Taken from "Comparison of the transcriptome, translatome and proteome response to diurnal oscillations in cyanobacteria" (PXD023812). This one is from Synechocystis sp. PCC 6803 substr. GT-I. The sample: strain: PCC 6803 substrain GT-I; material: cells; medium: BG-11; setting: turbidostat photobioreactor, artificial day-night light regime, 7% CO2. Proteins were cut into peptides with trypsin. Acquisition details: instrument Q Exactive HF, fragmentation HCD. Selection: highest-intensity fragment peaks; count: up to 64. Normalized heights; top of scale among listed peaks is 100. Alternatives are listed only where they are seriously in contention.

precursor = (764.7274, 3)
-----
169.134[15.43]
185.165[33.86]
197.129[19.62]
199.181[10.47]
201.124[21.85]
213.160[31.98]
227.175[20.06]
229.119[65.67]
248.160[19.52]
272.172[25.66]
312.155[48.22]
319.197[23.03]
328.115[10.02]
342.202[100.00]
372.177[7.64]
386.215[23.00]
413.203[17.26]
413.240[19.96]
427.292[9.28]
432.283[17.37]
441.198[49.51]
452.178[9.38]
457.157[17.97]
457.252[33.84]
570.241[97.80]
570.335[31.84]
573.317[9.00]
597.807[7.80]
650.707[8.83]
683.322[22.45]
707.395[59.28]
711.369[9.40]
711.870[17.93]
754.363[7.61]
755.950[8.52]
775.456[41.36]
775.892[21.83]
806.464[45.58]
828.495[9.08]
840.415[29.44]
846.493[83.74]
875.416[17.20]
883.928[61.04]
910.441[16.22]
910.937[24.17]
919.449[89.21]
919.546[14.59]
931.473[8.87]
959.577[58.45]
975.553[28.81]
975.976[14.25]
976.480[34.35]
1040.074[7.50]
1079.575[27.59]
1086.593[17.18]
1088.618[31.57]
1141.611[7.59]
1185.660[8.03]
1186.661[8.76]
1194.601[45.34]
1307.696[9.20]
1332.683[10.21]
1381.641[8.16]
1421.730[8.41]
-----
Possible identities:
1. LDLLASEENIDC[Carbamidomethyl]IVHLANPR (prob. 99%)
Monoisotopic mass: 2291.1580 Da
Share of listed intensity explained: 53%
Bonds covered: 17 of 19
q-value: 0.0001
Source protein: Slr1617 protein (slr1617, P72895)
Species: Synechocystis sp.
Order not shown by the fragments: L1-D2, P19-R20
Annotation:
m/z 342.202: b3
m/z 919.449: y16^2
m/z 229.119: b2
m/z 883.928: y15^2
m/z 707.395: y6
m/z 806.464: y7
m/z 1194.601: y10
m/z 185.165: internal IV-CO
m/z 457.252: y4
m/z 213.160: internal IV
m/z 570.335: y5
m/z 840.415: y14^2
m/z 1079.575: y9
m/z 272.172: y2
m/z 910.937: y16-NH3^2
m/z 386.215: y3
m/z 201.124: a2
m/z 775.892: y13^2
m/z 227.175: internal LL
m/z 413.240: internal DLLA
m/z 875.416: y15-NH3^2
m/z 910.441: y16-H2O^2
m/z 919.546: y8
m/z 199.181: internal LL-CO
m/z 711.369: y12^2
m/z 1307.696: y11
m/z 1421.730: y12
m/z 597.807: y10^2